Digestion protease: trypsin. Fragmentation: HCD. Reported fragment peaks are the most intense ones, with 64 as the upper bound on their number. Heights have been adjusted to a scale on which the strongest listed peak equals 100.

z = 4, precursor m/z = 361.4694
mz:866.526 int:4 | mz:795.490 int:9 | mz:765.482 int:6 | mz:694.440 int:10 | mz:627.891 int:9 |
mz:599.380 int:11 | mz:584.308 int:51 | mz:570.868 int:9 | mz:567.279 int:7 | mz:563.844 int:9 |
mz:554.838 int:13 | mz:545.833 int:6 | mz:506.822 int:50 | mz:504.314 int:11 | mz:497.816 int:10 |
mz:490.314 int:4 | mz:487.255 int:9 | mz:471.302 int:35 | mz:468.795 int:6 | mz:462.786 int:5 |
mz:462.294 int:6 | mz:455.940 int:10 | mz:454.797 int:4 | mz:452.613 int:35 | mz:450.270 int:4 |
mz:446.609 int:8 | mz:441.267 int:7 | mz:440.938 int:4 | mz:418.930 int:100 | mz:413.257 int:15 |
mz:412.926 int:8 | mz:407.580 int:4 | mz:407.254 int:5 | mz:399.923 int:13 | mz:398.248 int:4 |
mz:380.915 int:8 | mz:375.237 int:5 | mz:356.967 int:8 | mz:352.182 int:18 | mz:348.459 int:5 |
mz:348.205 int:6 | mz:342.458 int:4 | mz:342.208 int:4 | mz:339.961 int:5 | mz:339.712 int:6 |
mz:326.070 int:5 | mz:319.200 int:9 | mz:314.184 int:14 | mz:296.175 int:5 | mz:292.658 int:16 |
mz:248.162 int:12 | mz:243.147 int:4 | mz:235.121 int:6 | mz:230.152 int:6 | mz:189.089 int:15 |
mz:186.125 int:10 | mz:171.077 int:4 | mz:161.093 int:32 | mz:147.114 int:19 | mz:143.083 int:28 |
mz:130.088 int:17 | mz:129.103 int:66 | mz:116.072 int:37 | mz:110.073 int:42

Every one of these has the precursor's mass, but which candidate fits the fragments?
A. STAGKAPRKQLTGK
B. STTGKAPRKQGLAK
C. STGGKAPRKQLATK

Answer: C
Count the b and y ions that match: 5 for A, 5 for B and 14 for C.

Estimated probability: 0.99
Annotation:
418.93 → y12+++
129.10 → y1-H2O
506.82 → y9++
116.07 → y2-NH3++
452.61 → y13+++
471.30 → y8++
161.09 → a2
147.11 → y1
130.09 → y1-NH3
189.09 → b2
314.18 → GGKA internal
399.92 → y11+++
248.16 → y2
599.38 → y11++
497.82 → y9-H2O++
694.44 → PRKQLA internal
186.13 → GK internal
627.89 → y12++
319.20 → y3
570.87 → y10++
380.92 → y10+++
356.97 → precursor-H2O++++
230.15 → y6+++
339.71 → y13++++
462.29 → y8-H2O++
462.79 → y8-NH3++
339.96 → y13++++ M+1
243.15 → GGK internal
171.08 → b2-H2O